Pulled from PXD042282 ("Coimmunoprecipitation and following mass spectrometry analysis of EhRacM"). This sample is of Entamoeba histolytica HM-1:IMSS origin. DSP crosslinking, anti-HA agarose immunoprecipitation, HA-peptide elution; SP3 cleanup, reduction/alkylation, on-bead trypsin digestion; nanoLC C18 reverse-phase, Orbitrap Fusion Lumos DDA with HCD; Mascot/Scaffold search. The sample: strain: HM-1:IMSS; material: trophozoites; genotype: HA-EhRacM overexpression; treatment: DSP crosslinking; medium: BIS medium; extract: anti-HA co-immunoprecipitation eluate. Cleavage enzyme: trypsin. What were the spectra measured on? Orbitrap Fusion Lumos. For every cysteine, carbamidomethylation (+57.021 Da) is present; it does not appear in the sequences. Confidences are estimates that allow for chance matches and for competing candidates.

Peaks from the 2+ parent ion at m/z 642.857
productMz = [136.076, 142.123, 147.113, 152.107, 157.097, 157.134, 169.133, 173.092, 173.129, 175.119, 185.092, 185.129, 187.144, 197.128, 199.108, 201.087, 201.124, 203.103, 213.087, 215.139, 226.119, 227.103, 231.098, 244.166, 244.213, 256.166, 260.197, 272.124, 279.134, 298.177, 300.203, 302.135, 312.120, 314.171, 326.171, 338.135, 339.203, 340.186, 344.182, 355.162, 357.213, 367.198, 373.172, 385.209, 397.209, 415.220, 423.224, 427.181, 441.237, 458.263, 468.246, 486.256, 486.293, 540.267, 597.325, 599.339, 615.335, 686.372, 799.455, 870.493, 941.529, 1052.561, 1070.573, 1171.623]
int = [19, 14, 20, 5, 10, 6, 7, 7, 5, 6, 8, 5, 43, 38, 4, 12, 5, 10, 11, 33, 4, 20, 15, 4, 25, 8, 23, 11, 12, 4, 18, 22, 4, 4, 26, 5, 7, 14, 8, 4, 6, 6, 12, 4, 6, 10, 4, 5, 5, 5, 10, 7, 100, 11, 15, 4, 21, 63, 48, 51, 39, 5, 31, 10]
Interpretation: LTEAALAEPEIK
How sure: almost certain, 99%
Modifications: none | Share of listed intensity explained: 80% | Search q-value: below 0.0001 | Source protein: Coatomer subunit beta (EHI_027720, A0A8U0WPC9) | Organism: Entamoeba histolytica | Measured neutral mass: 1283.699 Da
Peak assignments:
ion	m/z
y(1)	147.113
y(2)	260.197
y(4)	486.293
y(5)	615.335
y(6)	686.372
y(7)	799.455
y(8)	870.493
y(9)	941.529
y(10)	1070.573
y(11)	1171.623
b(2)	215.139
b(3)	344.182
b(4)	415.220
b(5)	486.256
b(6)	599.339
y(5)-H2O	597.325
y(10)-H2O	1052.561
b(2)-H2O	197.128
b(3)-H2O	326.171
b(4)-H2O	397.209
b(5)-H2O	468.246
a(2)	187.144
a(5)	458.263
int AL-CO	157.134
int EA-CO	173.092
int AL	185.129
int EP-CO	199.108
int EA	201.087
int TE-CO	203.103
int TE-H2O	213.087
int EP	227.103
int TE	231.098
int AAL	256.166
int EAA	272.124
int TEA	302.135
int LAE	314.171
int PEI	340.186
int TEAA	373.172
int EAAL	385.209
int AEPE	427.181